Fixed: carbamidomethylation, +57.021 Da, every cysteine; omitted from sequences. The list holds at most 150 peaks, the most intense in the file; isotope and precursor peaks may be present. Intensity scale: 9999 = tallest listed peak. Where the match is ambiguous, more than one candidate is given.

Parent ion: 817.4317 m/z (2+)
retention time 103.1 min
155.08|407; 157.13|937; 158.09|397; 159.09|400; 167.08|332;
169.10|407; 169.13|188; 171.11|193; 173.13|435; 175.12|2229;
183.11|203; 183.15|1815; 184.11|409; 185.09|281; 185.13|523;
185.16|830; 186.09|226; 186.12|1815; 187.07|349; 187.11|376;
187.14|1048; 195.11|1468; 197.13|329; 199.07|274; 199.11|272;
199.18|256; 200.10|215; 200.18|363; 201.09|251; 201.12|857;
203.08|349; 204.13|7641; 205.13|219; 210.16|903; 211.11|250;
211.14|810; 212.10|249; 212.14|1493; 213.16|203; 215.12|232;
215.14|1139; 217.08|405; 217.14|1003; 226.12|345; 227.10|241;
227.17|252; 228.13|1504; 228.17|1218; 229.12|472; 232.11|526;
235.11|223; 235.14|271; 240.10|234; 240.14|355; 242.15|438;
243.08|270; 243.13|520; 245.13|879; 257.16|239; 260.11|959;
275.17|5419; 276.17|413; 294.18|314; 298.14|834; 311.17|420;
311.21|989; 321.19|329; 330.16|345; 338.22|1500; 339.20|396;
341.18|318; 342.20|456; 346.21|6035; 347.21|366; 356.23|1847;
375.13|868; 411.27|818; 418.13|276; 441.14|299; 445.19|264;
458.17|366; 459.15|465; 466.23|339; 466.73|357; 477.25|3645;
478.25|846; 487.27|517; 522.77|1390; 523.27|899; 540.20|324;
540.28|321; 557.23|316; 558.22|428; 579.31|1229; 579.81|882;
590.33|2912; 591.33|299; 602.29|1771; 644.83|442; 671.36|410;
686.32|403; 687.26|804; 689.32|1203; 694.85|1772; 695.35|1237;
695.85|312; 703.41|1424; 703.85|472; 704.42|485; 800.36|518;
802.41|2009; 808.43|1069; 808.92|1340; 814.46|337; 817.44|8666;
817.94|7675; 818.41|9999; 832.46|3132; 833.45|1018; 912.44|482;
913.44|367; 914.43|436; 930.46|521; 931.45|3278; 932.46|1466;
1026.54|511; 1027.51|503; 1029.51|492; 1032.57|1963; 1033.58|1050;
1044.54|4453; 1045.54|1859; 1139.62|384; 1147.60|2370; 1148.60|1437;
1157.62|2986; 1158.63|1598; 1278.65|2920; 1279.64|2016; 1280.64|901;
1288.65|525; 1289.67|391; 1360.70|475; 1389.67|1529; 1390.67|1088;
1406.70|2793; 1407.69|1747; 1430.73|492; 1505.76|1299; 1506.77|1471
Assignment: KVQMDTVELLMAAGK (0.99)
PTMs: none
Theoretical neutral mass: 1632.8579 Da
Organism: Ruegeria pomeroyi
Neutral mass: 1632.849 Da
Interpreted peaks: 817.44: precursor²⁺ | 817.94: precursor²⁺+i | 204.13: y2 | 346.21: y4 | 275.17: y3 | 1044.54: b9 | 477.25: y5 | 931.45: b8 | 832.46: y8 | 1157.62: b10 | 1278.65: y12 | 590.33: y6 | 1406.70: y13 | 1147.60: y11 | 802.41: b7 | 1032.57: y10 | 1045.54: b9+i | 356.23: b3 | 186.12: y2-H2O | 694.85: y13-H2O²⁺ | 602.29: b5 | 1389.67: y13-NH3 | 228.13: VQ internal | 338.22: b3-H2O | 1506.77: y14+i | 932.46: b8+i | 1148.60: y11+i | 703.41: y7 | 522.77: b9²⁺ | 808.92: precursor-NH3²⁺ | 1505.76: y14 | 695.35: y13-H2O²⁺+i | 579.31: b10²⁺ | 228.17: b2 | 215.14: EL-CO internal | 1390.67: y13-NH3+i | 808.43: precursor-H2O²⁺ | 1033.58: y10+i | 833.45: y8+i | 217.14: LM-CO internal | 260.11: QM internal | 210.16: b2-H2O | 523.27: b9²⁺+i | 579.81: b10²⁺+i | 245.13: LM internal | 375.13: QMD internal | 201.12: TV internal | 478.25: y5+i | 211.14: b2-NH3 | 232.11: QM-CO internal | 1288.65: b11 | 243.13: EL internal | 487.27: b4 | 1026.54: b9-H2O | 1027.51: b9-NH3 | 1430.73: b13 | 704.42: y7+i | 703.85: y13²⁺ | 229.12: VE internal | 342.20: VEL internal | 644.83: b11²⁺ | 914.43: b8-NH3 | 173.13: TV-CO internal | 276.17: y3+i | 671.36: b12-H2O²⁺ | 217.08: DT internal | 686.32: b6-NH3 | 339.20: b3-NH3 | 1139.62: b10-H2O | 187.11: y2-NH3 | 347.21: y4+i | 200.18: a2 | 466.73: b8²⁺+i | 203.08: MA internal | 330.16: TVE internal | 466.23: b8²⁺ | 814.46: y8-H2O | 199.07: DT-H2O internal | 445.19: DTVE internal | 199.18: LL-CO internal | 227.17: LL internal | 211.11: VE-H2O internal | 257.16: y3-H2O | 205.13: y2+i | 200.10: AAG internal | 183.11: TV-H2O internal

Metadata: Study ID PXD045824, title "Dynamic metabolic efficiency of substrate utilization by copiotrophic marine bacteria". Organisms in this study: Alteromonas macleodii and Ruegeria pomeroyi DSS-3. The sample: strain: DSS-3; material: cells; medium: acetate. The digesting enzyme was trypsin. Tandem mass spectra were obtained on Orbitrap Fusion.